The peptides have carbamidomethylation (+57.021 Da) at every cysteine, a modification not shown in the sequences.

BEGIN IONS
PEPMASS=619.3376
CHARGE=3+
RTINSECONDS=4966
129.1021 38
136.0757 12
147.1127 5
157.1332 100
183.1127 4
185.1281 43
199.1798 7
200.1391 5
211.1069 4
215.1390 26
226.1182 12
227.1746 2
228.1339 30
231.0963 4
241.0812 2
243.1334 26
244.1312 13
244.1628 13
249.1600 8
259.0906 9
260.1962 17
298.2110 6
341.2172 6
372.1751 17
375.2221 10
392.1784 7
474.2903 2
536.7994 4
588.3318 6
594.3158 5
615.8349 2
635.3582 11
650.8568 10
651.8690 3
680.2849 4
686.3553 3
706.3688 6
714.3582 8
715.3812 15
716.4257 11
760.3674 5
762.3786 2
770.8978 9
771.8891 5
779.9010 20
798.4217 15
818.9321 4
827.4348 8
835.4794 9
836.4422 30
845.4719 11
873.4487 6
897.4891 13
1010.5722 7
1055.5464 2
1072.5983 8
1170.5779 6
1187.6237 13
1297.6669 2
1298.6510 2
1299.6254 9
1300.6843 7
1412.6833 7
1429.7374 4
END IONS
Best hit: AILEELDNLEKNVDKL
Match probability: 99%
Modified residues: none | Chemical formula: C81H138N20O29 | Calculated monoisotopic mass: 1854.9939 Da | Error: -1.6 ppm | Share of listed intensity explained: 65% | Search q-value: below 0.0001 | Protein: Phosphoenolpyruvate carboxykinase [GTP] (100115526, A0A7M7G288) | Protein positions: 711-726 | Species: Nasonia vitripennis | Precursor neutral mass: 1854.991 Da | Order taken from the database: A1-I2, N8-L9, K15-L16
Fragment ions: 157.1332 [a2+], 185.1281 [b2+], 199.1798 [internal IL-CO], 200.1391 [internal NL-CO], 215.1390 [internal LE-CO], 227.1746 [internal IL], 228.1339 [internal NL], 231.0963 [internal EE-CO], 241.0812 [internal EE-H2O], 243.1334 [internal LE], 259.0906 [internal EE], 260.1962 [y2+], 298.2110 [b3+], 372.1751 [internal LEE], 375.2221 [y3+], 474.2903 [y4+], 536.7994 [y9++], 588.3318 [y5+], 594.3158 [y10++], 650.8568 [y11++], 706.3688 [y12-H2O++], 715.3812 [y12++], 716.4257 [y6+], 770.8978 [y13-H2O++], 779.9010 [y13++], 827.4348 [y14-H2O++], 836.4422 [y14++], 845.4719 [y7+], 1072.5983 [y9+], 1187.6237 [y10+], 1429.7374 [y12+]

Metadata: Sample organism: Nasonia vitripennis. For digestion, trypsin was used. Instrument for these spectra: Q Exactive HF.